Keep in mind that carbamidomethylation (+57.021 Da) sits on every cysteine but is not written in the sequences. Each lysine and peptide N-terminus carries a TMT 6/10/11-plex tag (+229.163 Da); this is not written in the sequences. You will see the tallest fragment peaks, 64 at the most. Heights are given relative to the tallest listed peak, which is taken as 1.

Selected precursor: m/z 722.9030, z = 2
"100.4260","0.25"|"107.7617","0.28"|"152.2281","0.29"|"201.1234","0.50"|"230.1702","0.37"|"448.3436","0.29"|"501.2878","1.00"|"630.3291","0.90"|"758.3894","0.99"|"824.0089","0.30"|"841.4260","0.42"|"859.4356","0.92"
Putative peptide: GVDEQTIIDIL (more likely than not)
Measured neutral mass: 1443.791 Da
Peak assignments: 501.2878 b3+, 758.3894 b5+, 859.4356 b6+, 630.3291 b4+, 841.4260 b6-H2O+, 230.1702 tag ion

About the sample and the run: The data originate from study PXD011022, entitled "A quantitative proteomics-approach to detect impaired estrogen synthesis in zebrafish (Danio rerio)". This sample is of Danio rerio origin. Protein digestion was performed with trypsin. MS used: Q Exactive.